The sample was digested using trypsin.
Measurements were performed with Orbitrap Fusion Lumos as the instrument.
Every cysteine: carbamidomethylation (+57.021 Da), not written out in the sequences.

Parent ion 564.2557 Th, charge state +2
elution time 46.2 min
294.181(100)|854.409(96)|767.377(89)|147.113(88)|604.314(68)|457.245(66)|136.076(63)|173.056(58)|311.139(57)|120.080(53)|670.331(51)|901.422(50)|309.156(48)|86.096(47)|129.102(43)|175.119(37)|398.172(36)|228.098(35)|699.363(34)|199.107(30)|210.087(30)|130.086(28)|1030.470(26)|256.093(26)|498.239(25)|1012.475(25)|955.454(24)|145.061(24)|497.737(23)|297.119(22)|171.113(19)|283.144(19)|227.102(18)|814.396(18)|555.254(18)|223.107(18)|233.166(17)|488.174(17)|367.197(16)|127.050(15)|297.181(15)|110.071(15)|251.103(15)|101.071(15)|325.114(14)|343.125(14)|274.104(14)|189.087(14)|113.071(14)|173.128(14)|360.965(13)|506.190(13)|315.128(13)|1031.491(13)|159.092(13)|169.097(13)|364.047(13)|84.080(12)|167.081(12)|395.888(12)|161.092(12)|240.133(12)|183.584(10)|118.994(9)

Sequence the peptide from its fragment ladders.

For precursor m/z 564.2557 and charge 2+: neutral mass 1126.497 Da.

Starting from water plus a proton (19.018), the y series reads from the C-terminus:
y1 147.113: +128.095 = K
y2 294.181: +147.068 = F
y3 457.245: +163.064 = Y
y4 604.314: +147.069 = F
y5 767.377: +163.063 = Y
y6 854.409: +87.032 = S
y7 955.454: +101.045 = T
y8 1012.475: +57.021 = G
The gap from the last y ion to the whole peptide (MH+) is 115.03, which corresponds to D

b series, N-terminal end first, starting from the mass of a proton (1.007):
b2 173.056: +172.049 = a gap (could be D + G, in either order)
b3 274.104: +101.048 = T

Match = DGTSYFYFK, mass (calc.) = 1126.497 Da.

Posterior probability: 99%
Peaks accounted for: 84.080 -> imm K-NH3 | 120.080 -> imm F | 129.102 -> y1-H2O | 130.086 -> y1-NH3 | 136.076 -> imm Y | 145.061 -> a2 | 147.113 -> y1 | 161.092 -> int. TS-CO | 173.056 -> b2 | 189.087 -> int. TS | 223.107 -> int. SY-CO | 251.103 -> int. SY | 256.093 -> b3-H2O | 274.104 -> b3 | 283.144 -> int. YF-CO | 294.181 -> y2 | 311.139 -> int. YF | 343.125 -> b4-H2O | 398.172 -> int. SYF | 457.245 -> y3 | 497.737 -> y8-H2O++ | 498.239 -> y8-H2O++ isotope | 506.190 -> b5-H2O | 555.254 -> parent-H2O++ | 604.314 -> y4 | 767.377 -> y5 | 854.409 -> y6 | 955.454 -> y7 | 1012.475 -> y8